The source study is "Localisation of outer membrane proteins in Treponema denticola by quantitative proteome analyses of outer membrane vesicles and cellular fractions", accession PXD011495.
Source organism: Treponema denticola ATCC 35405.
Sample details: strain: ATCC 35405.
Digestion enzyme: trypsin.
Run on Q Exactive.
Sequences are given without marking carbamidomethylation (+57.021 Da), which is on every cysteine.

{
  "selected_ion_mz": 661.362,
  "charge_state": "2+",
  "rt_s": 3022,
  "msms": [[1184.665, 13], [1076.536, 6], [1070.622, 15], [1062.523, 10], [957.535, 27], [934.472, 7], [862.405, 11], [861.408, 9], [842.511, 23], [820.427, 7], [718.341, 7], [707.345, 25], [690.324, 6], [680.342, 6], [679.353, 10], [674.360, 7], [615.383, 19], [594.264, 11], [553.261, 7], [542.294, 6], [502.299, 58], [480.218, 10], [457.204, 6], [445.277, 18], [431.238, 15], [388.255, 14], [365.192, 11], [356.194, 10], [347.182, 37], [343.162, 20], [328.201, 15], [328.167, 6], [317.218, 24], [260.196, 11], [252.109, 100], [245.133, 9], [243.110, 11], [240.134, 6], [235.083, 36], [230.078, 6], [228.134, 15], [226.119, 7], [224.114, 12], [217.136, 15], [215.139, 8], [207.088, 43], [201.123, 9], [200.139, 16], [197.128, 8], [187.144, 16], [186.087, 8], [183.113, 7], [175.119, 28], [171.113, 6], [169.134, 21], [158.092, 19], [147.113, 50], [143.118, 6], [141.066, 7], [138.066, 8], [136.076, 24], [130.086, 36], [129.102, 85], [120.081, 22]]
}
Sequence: HNIDGGLIGGAGLK (confidence 0.99)
Matched intensity: 68%
Source protein: Triosephosphate isomerase (tpiA, Q73NB9)
Residues: 225-238
Protein's organism: Treponema denticola
Annotation:
129.102 y1-H2O
130.086 y1-NH3
143.118 GL-CO internal
147.113 y1
171.113 GL internal
186.087 GGA internal
200.139 NI-CO internal
224.114 a2
228.134 NI internal
230.078 DGG internal
235.083 b2-NH3
243.110 GGAG internal
252.109 b2
260.196 y2
317.218 y3
343.162 NID internal
347.182 b3-H2O
365.192 b3
388.255 y4
445.277 y5
480.218 b4
502.299 y6
594.264 b6
615.383 y7
679.353 a7
690.324 b7-NH3
707.345 b7
820.427 b8
842.511 y10
934.472 b10
957.535 y11
1062.523 b12
1070.622 y12
1184.665 y13